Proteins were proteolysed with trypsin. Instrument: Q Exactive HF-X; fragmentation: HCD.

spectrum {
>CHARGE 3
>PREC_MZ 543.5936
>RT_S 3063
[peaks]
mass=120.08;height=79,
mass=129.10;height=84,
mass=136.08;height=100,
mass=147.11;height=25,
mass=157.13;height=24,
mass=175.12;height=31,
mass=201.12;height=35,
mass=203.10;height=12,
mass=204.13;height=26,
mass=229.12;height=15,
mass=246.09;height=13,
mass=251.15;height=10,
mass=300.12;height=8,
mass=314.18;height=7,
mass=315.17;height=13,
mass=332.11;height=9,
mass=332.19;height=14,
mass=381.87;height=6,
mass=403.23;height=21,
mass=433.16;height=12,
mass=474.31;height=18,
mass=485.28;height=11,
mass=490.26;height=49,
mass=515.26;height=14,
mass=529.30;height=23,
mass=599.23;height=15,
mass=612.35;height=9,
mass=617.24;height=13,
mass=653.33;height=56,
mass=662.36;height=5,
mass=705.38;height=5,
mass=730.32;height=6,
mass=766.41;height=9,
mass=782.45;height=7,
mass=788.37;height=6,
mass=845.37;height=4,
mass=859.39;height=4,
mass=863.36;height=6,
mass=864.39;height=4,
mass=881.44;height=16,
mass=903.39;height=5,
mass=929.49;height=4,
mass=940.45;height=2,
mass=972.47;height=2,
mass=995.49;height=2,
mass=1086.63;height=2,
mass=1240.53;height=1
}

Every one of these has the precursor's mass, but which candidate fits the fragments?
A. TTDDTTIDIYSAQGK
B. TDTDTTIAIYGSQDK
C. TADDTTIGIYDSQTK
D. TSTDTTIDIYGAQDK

A.

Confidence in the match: firm, 99%
Fragment matches: 129.10 [y1-H2O] | 136.08 [imm. Y] | 147.11 [y1] | 201.12 [int(ID-CO)] | 203.10 [b2] | 204.13 [y2] | 229.12 [int(ID)] | 300.12 [b3-H2O] | 314.18 [y3-H2O] | 315.17 [y3-NH3] | 332.11 [int(TDD)] | 332.19 [y3] | 403.23 [y4] | 433.16 [b4] | 490.26 [y5] | 617.24 [b6-H2O] | 653.33 [y6] | 766.41 [y7] | 863.36 [b8] | 881.44 [y8]